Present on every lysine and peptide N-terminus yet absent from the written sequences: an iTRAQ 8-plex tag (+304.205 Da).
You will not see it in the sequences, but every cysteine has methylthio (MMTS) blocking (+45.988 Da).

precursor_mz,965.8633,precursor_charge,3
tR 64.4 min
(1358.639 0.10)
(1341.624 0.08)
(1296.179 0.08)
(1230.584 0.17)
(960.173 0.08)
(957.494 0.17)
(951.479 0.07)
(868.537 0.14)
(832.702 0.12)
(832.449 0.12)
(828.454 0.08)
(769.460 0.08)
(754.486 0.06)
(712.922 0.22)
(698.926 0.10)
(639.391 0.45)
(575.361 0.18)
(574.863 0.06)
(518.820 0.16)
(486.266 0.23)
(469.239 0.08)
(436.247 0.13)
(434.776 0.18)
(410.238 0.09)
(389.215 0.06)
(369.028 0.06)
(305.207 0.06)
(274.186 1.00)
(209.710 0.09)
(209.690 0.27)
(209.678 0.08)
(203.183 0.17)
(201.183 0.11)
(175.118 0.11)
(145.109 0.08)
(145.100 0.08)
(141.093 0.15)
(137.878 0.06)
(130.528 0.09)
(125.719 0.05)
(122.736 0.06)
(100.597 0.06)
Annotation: 175.118 = y1; 274.186 = y2; 389.215 = y3; 410.238 = int(PAIQ); 434.776 = b2++; 436.247 = b1; 469.239 = y4-NH3; 486.266 = y4; 518.820 = b4++; 575.361 = b5++; 639.391 = b6++; 712.922 = b7++; 769.460 = b8++; 828.454 = y7; 868.537 = b2; 957.494 = y8; 960.173 = prec-NH3+++; 1230.584 = y11; 1341.624 = y12-NH3; 1358.639 = y12
Proposed peptide: MKPAIQFIQGTDEQTIPDVR
Assignment confidence: almost certain
Not ruled out: -
Precursor error: -3.6 ppm
Share of listed intensity explained: 64%
Backbone bonds with an ion: 14 of 19
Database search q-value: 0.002
Peptide ends: one end was not made by the enzyme

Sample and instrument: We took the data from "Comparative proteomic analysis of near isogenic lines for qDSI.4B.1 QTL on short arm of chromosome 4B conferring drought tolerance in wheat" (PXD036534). The sample originates from Triticum aestivum. Recorded for this sample: strain: near-isogenic line pair qDSI.4B.1-8; material: flag leaf; time: 7 days after anthesis; fraction: 8. Digestion protease: trypsin. Instrument: Q Exactive HF.